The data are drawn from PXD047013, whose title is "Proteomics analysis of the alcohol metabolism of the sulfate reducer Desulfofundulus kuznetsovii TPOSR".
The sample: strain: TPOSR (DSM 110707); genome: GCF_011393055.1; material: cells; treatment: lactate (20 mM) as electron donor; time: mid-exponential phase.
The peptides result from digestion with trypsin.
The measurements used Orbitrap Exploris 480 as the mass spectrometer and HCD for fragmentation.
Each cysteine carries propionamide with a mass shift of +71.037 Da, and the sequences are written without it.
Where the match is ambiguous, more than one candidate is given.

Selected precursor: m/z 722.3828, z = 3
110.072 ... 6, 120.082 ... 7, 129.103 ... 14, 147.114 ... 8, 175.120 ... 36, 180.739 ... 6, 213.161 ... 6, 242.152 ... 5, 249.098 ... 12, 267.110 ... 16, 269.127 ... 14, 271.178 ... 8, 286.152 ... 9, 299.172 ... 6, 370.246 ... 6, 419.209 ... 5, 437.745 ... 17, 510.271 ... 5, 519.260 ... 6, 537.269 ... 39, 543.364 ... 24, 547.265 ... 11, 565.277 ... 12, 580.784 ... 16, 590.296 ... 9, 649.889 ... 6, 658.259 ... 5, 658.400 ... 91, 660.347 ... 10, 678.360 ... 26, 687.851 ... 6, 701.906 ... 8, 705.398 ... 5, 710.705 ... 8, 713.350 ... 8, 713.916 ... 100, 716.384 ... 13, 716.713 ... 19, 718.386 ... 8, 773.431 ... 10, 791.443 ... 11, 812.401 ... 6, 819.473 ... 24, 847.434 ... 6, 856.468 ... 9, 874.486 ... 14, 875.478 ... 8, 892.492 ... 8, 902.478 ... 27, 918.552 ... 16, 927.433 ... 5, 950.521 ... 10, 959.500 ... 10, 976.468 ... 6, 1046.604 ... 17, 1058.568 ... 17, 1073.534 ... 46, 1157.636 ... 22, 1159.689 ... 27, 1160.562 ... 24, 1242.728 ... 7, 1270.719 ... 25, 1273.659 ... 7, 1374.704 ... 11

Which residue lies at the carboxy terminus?
Lysine, symbol K.

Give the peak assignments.
1073.53 [y9], 537.27 [y9 2+], 678.36 [b6], 1160.56 [y10], 716.71 [prec-NH3 3+], 437.75 [b8-H2O 2+], 580.78 [y10 2+], 267.11 [b2], 129.10 [y1-H2O], 874.49 [b8-H2O], 716.38 [prec-H2O 3+], 249.10 [b2-H2O], 565.28 [b5], 1374.70 [y12], 791.44 [b7], 547.27 [b5-H2O], 660.35 [b6-H2O], 773.43 [b7-H2O], 590.30 [y5], 271.18 [int(KAA)], 892.49 [b8], 718.39 [y6], 147.11 [y1], 1273.66 [y11], 110.07 [imm(H)], 519.26 [y4], 299.17 [int(GLQ)], 847.43 [y7], 976.47 [y8], 687.85 [y12 2+], 419.21 [b4-H2O]

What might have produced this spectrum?
1. EHGLQIITLSPEEKAAWDK	very strong
Probably co-isolated: ERIQVFEGVVIR, 2+, precursor 722.92. Ions: 175.12 [y1], 286.15 [b2], 543.36 [y5], 819.47 [y7], 902.48 [b7], 959.50 [b8], 1046.60 [y9], 1058.57 [b9], 1157.64 [b10], 1159.69 [y10], 1270.72 [b11]